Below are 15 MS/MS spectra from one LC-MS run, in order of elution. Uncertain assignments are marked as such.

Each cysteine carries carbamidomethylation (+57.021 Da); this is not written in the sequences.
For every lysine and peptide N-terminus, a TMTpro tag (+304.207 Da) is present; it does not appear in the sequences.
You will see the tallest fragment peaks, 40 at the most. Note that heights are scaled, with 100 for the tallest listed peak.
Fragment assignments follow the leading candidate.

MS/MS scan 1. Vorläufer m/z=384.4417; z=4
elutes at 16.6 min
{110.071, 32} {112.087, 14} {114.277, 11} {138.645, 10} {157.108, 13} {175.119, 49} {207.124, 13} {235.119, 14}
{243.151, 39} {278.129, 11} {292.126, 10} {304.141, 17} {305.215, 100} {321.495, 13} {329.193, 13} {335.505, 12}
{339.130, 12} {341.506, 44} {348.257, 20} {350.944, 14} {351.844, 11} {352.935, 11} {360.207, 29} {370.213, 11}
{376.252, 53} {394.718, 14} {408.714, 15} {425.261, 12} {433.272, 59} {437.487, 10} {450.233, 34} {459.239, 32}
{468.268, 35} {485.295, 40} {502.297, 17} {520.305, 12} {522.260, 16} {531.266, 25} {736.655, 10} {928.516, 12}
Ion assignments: 110.071: immonium H | 112.087: immonium R-NH3 | 157.108: y1-H2O | 175.119: y1 | 207.124: internal PH-CO | 235.119: internal PH | 243.151: y4++ | 305.215: cleaved tag | 348.257: a1 | 360.207: y6++ | 376.252: b1 | 394.718: y7-H3PO4++ | 433.272: b2 | 459.239: y8-H3PO4++ | 468.268: y4-NH3 | 485.295: y4 | 502.297: b3-H2O | 520.305: b3 | 531.266: y10-H3PO4++
Interpretation: AGSES(ph)PHPGRR 0.99
Precursor error: +0.2 ppm
Intensity explained: 67%
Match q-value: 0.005
Organism: Homo sapiens
Order not shown by the fragments: E4-S5, P6-H7, P8-R10

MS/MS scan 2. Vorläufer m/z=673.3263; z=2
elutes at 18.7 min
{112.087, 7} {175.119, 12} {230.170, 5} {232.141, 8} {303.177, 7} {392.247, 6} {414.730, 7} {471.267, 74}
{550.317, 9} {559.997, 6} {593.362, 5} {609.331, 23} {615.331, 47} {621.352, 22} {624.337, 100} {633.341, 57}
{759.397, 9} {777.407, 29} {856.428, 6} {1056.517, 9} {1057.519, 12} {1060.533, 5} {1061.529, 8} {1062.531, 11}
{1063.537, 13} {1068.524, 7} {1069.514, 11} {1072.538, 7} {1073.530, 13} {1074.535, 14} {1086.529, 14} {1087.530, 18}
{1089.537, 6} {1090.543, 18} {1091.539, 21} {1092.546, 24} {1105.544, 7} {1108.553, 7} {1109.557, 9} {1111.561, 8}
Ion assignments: 112.087: immonium R-NH3 | 175.119: y1 | 232.141: y2 | 303.177: y3 | 392.247: b1 | 471.267: y5 | 550.317: b3 | 593.362: a4 | 621.352: b4 | 624.337: prec-H3PO4++ | 777.407: b6-H3PO4 | 856.428: y10-H3PO4
Interpretation: SSAASS(ph)PAAGR 0.90; or SSAAS(ph)SPAAGR 0.10
The doubt is over which residue is modified.
Precursor error: +1.6 ppm
Intensity explained: 42%
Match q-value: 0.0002
Organism: Homo sapiens
Order not shown by the fragments: S2-A3, S5-S6, P7-A8

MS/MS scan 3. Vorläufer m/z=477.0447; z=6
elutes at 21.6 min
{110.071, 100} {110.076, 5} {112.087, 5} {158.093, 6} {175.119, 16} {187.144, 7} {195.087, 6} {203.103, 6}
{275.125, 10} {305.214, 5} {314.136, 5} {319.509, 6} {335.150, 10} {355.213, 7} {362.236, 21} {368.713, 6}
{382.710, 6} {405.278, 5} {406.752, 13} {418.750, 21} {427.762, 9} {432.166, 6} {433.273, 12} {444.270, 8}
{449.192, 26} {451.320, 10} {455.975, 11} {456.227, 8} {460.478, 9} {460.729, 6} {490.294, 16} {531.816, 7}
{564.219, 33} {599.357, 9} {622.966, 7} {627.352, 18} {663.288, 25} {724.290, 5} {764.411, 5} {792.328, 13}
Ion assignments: 110.071: immonium H | 112.087: immonium R-NH3 | 158.093: y1-NH3 | 175.119: y1 | 195.087: internal GH | 275.125: internal HH | 305.214: cleaved tag | 335.150: y2 | 362.236: b1 | 382.710: b5++ | 405.278: a2 | 432.166: y3-NH3 | 433.273: b2 | 449.192: y3 | 490.294: b3 | 564.219: y4 | 599.357: a4 | 627.352: b4 | 663.288: y5 | 764.411: b5 | 792.328: y6
Interpretation: GAGHHHTLDS(ph)CRGGHTEVDNCR 0.45; or GAGHHHT(ph)LDSCRGGHTEVDNCR 0.30; or GAGHHHTLDSCRGGHT(ph)EVDNCR 0.25
The doubt is over which residue is modified.

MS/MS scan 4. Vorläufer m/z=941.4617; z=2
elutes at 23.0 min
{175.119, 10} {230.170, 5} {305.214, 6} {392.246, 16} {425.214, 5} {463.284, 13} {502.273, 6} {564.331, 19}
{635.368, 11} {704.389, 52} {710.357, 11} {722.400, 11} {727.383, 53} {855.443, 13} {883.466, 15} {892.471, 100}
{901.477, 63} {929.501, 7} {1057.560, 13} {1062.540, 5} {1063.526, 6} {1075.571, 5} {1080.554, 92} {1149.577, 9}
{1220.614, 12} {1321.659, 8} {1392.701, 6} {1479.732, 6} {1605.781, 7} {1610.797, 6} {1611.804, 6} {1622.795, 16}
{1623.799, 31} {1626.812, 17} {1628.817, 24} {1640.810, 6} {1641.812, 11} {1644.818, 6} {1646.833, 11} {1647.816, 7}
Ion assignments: 175.119: y1 | 305.214: cleaved tag | 392.246: b1 | 425.214: internal QPQA | 463.284: b2 | 502.273: y4 | 564.331: b3 | 635.368: b4 | 704.389: b5-H3PO4 | 710.357: y6-NH3 | 727.383: y6 | 855.443: y7 | 892.471: prec-H3PO4++ | 929.501: b7-H3PO4 | 1057.560: b8-H3PO4 | 1063.526: y9-NH3 | 1080.554: y9 | 1149.577: y10-H3PO4 | 1220.614: y11-H3PO4 | 1321.659: y12-H3PO4 | 1392.701: y13-H3PO4
Interpretation: SATAS(ph)PQQPQAQQR 0.99
Precursor error: +1.2 ppm
Intensity explained: 65%
Order not shown by the fragments: P6-Q7, P9-Q10, A11-Q13

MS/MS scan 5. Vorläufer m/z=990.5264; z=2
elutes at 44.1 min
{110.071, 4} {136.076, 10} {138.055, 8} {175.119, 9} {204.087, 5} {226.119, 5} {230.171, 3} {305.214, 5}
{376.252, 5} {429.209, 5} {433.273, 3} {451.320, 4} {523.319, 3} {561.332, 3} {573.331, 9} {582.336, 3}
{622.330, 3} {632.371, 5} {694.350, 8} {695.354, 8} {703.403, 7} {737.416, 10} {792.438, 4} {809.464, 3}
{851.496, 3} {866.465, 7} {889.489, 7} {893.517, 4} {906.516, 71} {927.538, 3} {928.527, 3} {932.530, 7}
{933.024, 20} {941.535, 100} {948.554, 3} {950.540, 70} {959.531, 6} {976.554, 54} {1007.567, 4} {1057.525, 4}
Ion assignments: 175.119: y1 | 305.214: cleaved tag | 376.252: b1 | 523.319: b2 | 573.331: y11-H3PO4++ | 737.416: b4 | 792.438: y8-NH3 | 809.464: y8 | 889.489: y9-NH3 | 893.517: b5 | 906.516: y9 | 941.535: prec-H3PO4++ | 976.554: b6-H3PO4
Interpretation: AFVDRT(ph)PPPAAVAQR 0.99
Precursor error: +3.4 ppm
Intensity explained: 57%
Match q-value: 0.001
Organism: Homo sapiens
Order not shown by the fragments: V3-D4, P8-Q14

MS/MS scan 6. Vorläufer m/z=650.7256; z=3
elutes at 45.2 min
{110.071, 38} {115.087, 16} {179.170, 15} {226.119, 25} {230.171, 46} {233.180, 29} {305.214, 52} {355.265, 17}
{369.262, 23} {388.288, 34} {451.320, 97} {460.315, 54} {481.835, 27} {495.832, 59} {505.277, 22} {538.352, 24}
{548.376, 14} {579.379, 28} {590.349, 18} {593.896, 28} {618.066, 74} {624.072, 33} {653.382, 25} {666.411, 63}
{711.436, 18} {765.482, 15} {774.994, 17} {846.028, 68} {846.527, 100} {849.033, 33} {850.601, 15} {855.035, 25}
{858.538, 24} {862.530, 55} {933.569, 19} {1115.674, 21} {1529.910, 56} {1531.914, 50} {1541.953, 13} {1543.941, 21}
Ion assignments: 305.214: cleaved tag | 369.262: b1++ | 451.320: y1 | 460.315: b3-H3PO4++ | 495.832: b4-H3PO4++ | 579.379: y2 | 593.896: b6-H3PO4++ | 618.066: prec-H3PO4+++ | 666.411: y3 | 765.482: y4 | 850.601: b2 | 862.530: y5 | 933.569: y6 | 1115.674: y8-H3PO4
Interpretation: KLS(ph)APVSQK 0.99
Precursor error: +0.9 ppm
Intensity explained: 43%
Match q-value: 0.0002
Organism: Homo sapiens
Order not shown by the fragments: none

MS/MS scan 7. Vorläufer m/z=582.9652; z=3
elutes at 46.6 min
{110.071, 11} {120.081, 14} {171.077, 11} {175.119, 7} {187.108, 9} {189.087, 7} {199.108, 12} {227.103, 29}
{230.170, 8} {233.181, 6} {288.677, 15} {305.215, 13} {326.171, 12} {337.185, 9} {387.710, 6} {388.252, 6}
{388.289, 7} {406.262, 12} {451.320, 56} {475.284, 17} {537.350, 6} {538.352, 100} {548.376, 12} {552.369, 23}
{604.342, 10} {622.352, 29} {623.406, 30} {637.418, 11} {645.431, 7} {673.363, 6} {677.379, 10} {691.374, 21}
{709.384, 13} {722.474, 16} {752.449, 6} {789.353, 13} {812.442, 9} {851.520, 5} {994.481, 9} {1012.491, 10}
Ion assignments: 120.081: immonium F | 171.077: internal ST-H2O | 187.108: internal VS | 189.087: internal ST | 305.215: cleaved tag | 406.262: b1 | 451.320: y1 | 475.284: b2-H3PO4 | 538.352: y2 | 622.352: b3-H3PO4 | 637.418: y3 | 709.384: b4-H3PO4 | 752.449: y4 | 789.353: b4-H2O | 1012.491: b7-H3PO4
Interpretation: TS(ph)FSTSDVSK 0.90
Precursor error: +0.2 ppm
Intensity explained: 52%
Organism: Homo sapiens
Order not shown by the fragments: S2-S6

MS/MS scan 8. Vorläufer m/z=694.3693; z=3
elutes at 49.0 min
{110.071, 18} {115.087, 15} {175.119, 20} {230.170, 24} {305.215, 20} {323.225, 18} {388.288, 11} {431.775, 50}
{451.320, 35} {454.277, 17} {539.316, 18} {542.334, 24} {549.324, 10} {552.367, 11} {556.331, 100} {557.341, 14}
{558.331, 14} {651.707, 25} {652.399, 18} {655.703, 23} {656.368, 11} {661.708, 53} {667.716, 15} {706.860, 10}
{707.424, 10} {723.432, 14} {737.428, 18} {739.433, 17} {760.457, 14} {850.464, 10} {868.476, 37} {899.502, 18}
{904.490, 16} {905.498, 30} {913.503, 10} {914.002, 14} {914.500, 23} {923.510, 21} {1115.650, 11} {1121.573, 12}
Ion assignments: 305.215: cleaved tag | 431.775: y5++ | 451.320: y1 | 539.316: b2 | 552.367: y2 | 558.331: y8-H3PO4++ | 652.399: b3 | 661.708: prec-H3PO4+++ | 739.433: b4 | 850.464: b5-H2O | 868.476: b5 | 1115.650: y8-H3PO4 | 1121.573: b8-H3PO4
Interpretation: SFLSEPSS(ph)PGRTK 0.75; or SFLSEPS(ph)SPGRTK 0.25
The doubt is over which residue is modified.
Organism: Homo sapiens

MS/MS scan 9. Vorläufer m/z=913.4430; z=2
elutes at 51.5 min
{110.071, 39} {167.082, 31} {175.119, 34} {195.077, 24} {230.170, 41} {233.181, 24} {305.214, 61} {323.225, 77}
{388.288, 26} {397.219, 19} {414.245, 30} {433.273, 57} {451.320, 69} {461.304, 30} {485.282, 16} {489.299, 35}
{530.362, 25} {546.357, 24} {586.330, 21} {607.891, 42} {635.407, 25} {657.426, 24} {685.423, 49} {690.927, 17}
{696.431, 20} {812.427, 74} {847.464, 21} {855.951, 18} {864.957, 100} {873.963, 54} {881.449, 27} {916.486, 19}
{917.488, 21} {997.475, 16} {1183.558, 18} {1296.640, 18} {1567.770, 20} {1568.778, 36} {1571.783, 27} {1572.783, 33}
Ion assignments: 175.119: y1 | 305.214: cleaved tag | 397.219: y4-NH3 | 414.245: y4 | 433.273: b1 | 485.282: y5 | 546.357: b2 | 586.330: y6 | 812.427: y8 | 847.464: b4 | 881.449: y9-H3PO4 | 916.486: b5-H3PO4 | 917.488: b5-H3PO4 isotope
Interpretation: QLWDS(ph)PETAPAAR 0.99
Precursor error: -1.0 ppm
Intensity explained: 31%
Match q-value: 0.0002
Organism: Homo sapiens
Order not shown by the fragments: W3-D4, P6-E7, P10-A12

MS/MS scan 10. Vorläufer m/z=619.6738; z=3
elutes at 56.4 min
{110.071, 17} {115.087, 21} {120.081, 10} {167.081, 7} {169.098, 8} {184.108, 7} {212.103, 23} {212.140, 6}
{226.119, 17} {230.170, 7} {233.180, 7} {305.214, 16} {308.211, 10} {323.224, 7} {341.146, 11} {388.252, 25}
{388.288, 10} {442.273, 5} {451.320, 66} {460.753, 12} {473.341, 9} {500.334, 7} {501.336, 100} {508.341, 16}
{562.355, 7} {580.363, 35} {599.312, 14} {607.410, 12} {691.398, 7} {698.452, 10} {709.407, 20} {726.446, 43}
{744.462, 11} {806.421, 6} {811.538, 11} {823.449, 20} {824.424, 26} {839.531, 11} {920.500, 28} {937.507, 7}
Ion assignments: 184.108: internal PN-CO | 212.103: internal PN | 226.119: internal PQ | 305.214: cleaved tag | 341.146: internal PNE | 451.320: y1 | 460.753: y5++ | 501.336: b2-H3PO4 | 562.355: y2-H2O | 580.363: y2 | 599.312: b2 | 691.398: y3-H2O | 709.407: y3 | 726.446: b4-H3PO4 | 823.449: y4 | 824.424: b4 | 839.531: b5-H3PO4 | 920.500: y5 | 937.507: b5
Interpretation: T(ph)LPQLPNEEK 0.99
Precursor error: +2.9 ppm
Intensity explained: 68%
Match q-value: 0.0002
Organism: Homo sapiens
Order not shown by the fragments: T1-L2, P3-Q4

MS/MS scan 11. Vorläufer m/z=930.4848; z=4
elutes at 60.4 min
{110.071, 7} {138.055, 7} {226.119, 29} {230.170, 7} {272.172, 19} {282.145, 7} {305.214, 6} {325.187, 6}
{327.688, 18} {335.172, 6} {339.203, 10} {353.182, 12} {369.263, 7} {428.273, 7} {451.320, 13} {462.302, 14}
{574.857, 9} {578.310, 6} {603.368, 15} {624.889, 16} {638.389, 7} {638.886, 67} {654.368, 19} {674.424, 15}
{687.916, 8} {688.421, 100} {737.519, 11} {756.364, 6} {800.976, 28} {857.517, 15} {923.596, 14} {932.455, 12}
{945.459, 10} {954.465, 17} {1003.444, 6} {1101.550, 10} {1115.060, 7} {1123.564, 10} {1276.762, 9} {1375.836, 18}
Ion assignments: 226.119: internal PQ | 272.172: y2 | 282.145: internal PPS | 305.214: cleaved tag | 325.187: internal VPQ | 327.688: y5++ | 339.203: internal PQL | 353.182: internal PPSA | 369.263: b1++ | 428.273: y3 | 462.302: b2++ | 574.857: b4++ | 603.368: b5++ | 638.886: b6++ | 654.368: y5 | 688.421: b7++ | 737.519: b1 | 800.976: b9++ | 857.517: b10++ | 923.596: b2 | 954.465: y18-H3PO4++ | 1123.564: y21-H3PO4++ | 1276.762: b6 | 1375.836: b7
Interpretation: KWPQGAVPQLPPSAPATSEMTTT(ph)PERPR 0.55; or KWPQGAVPQLPPS(ph)APATSEMTTTPERPR 0.10; or KWPQGAVPQLPPSAPATS(ph)EMTTTPERPR 0.10; or KWPQGAVPQLPPSAPATSEMTT(ph)TPERPR 0.05; or something unlisted 0.20
The doubt is over which residue is modified.

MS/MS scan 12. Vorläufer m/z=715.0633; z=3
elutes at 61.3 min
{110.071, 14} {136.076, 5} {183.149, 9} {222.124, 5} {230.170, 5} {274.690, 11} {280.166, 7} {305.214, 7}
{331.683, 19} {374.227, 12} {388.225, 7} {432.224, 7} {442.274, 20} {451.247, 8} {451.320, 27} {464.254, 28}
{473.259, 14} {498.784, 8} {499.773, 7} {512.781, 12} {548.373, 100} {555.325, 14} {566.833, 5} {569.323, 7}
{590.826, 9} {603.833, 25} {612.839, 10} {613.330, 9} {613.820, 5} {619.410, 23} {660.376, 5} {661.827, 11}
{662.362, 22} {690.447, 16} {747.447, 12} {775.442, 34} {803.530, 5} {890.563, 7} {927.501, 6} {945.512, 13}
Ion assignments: 110.071: immonium H | 136.076: immonium Y | 274.690: y2++ | 305.214: cleaved tag | 331.683: b3++ | 388.225: b4++ | 442.274: b1 | 451.320: y1 | 473.259: b6-H3PO4++ | 548.373: y2 | 619.410: y3 | 661.827: b9-H2O++ | 662.362: b3 | 690.447: y4 | 747.447: a4 | 775.442: b4 | 803.530: y5 | 890.563: y6 | 945.512: b6-H3PO4
Interpretation: HYGITS(ph)PISLAAPK 0.90; or HYGIT(ph)SPISLAAPK 0.10
The doubt is over which residue is modified.
Precursor error: -2.5 ppm
Intensity explained: 64%
Organism: Homo sapiens
Order not shown by the fragments: Y2-G3, T5-I8

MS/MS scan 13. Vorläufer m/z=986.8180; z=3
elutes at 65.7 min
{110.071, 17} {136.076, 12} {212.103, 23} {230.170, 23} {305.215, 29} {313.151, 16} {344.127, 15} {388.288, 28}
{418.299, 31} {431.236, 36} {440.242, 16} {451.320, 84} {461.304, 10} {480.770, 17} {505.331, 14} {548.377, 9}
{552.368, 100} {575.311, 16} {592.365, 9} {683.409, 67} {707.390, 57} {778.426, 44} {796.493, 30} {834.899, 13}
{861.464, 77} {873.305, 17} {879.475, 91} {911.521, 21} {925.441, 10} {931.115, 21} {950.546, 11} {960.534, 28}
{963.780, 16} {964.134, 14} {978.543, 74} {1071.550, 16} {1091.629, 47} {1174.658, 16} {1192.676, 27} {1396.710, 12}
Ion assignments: 212.103: internal PN | 305.215: cleaved tag | 313.151: internal TPN | 418.299: b1 | 451.320: y1 | 505.331: b2 | 552.368: y2 | 592.365: b3 | 683.409: y3 | 707.390: b4 | 778.426: b5 | 796.493: y4 | 834.899: y12-H3PO4++ | 861.464: b6-H2O | 879.475: b6 | 911.521: y5 | 950.546: a7 | 960.534: b7-H2O | 978.543: b7 | 1071.550: y6 | 1091.629: b8 | 1174.658: b9-H2O | 1192.676: b9
Interpretation: LSSDATVLTPNTESS(ph)CDLMTK 0.40; or LSSDATVLTPNTES(ph)SCDLMTK 0.35; or LSSDATVLTPNT(ph)ESSCDLMTK 0.20
The doubt is over which residue is modified.
Organism: Homo sapiens

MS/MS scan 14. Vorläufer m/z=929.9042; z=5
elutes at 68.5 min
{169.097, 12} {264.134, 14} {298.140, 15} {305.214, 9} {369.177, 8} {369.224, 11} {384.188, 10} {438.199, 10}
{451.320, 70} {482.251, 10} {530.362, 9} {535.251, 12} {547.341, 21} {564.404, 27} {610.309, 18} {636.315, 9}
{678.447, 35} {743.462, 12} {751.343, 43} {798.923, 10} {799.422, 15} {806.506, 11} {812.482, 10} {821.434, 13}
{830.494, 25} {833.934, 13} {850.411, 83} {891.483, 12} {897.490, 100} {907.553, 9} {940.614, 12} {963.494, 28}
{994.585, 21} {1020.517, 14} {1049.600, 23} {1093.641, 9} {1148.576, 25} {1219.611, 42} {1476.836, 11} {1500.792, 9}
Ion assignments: 169.097: internal AP | 298.140: internal PAE | 305.214: cleaved tag | 369.177: internal APAE | 384.188: internal PASQ | 451.320: y1 | 530.362: internal PK | 564.404: y2 | 636.315: b3 | 678.447: y3 | 751.343: b4 | 806.506: y4 | 850.411: b5 | 907.553: y5 | 940.614: internal PKPVTI | 963.494: b6 | 994.585: y6 | 1020.517: b7 | 1148.576: b8 | 1219.611: b9 | 1476.836: y11
Interpretation: TDDDVIGQAPAEAS(ph)PPPIAPKPVTIPASQVSTQNLK 0.75; or TDDDVIGQAPAEASPPPIAPKPVT(ph)IPASQVSTQNLK 0.10
The doubt is over which residue is modified.
Organism: Homo sapiens

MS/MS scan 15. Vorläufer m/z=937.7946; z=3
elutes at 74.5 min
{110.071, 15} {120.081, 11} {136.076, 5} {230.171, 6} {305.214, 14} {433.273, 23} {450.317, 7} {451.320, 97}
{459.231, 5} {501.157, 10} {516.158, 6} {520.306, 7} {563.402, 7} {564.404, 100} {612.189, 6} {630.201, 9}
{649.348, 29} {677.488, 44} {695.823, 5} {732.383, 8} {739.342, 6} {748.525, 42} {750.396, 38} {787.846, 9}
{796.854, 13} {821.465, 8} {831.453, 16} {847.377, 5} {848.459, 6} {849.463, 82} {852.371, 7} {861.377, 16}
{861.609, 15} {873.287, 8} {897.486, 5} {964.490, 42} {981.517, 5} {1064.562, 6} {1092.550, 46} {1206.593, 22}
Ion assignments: 305.214: cleaved tag | 433.273: b1 | 451.320: y1 | 520.306: b2 | 564.404: y2 | 649.348: b3 | 677.488: y3 | 732.383: b4-H2O | 748.525: y4 | 750.396: b4 | 821.465: a5 | 831.453: b5-H2O | 849.463: b5 | 861.609: y5 | 964.490: b6 | 1092.550: b7 | 1206.593: b8
Interpretation: QSETVDQNS(ph)DSDEMLAILK 0.65; or QSETVDQNSDS(ph)DEMLAILK 0.30
The doubt is over which residue is modified.
Organism: Homo sapiens

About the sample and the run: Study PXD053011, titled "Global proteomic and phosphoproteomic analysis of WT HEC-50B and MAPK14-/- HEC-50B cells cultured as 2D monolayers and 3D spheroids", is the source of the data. The sample analysed here came from Homo sapiens. Recorded for this sample: strain: HEC-50B; material: cells; time: 12 days culture; extract: phosphopeptides (Fe-NTA enrichment); mixed conditions: wild type and MAPK14 knockout, 2D monolayer and 3D spheroid; fraction: 4. Protease used: trypsin. The spectra come from Orbitrap Exploris 480, and fragmentation was by HCD.